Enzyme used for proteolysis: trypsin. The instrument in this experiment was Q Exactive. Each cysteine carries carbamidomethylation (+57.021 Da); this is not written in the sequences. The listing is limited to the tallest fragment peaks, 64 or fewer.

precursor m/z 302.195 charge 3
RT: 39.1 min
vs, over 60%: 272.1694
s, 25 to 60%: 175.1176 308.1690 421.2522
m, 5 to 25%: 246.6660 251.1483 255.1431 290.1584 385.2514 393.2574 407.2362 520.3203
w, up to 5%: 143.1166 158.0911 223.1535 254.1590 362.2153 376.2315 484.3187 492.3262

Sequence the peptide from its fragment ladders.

The precursor at m/z 302.195 with charge 3+ has a neutral mass of 903.563 Da.

Here is the y series, read from the C-terminus and starting from water plus a proton (19.018):
y1 175.1176: +156.0998 = R
y2 272.1694: +97.0518 = P
y3 385.2514: +113.0820 = L/I
y4 484.3187: +99.0673 = V
Spacing between the final y ion and MH+: 420.25 = a gap, left open

b ladder from the N-terminus, baseline proton = 1.007:
b? 308.1690: +307.1617 = a gap, left open
b? 421.2522: +113.0832 = L/I
b? 520.3203: +99.0681 = V
From the final b ion to the whole peptide (MH+ minus water): 366.24 = a gap, left open

Combined: (307.1617 Da)LVLPR. These steps give only the mass of each gap. Any L could be I.

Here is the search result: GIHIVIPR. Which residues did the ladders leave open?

The gap of 307.1617 is GIH, calculated 307.164.
The peptide's calculated mass is 903.565 Da.

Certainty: near certain
Fragment ions: 143.1166 (a2); 158.0911 (y1-NH3); 175.1176 (y1); 223.1535 (int(IH-CO)); 251.1483 (int(IH)); 254.1590 (y2-H2O); 255.1431 (y2-NH3); 272.1694 (y2); 290.1584 (b3-H2O); 308.1690 (b3); 385.2514 (y3); 393.2574 (a4); 421.2522 (b4); 484.3187 (y4); 492.3262 (a5); 520.3203 (b5)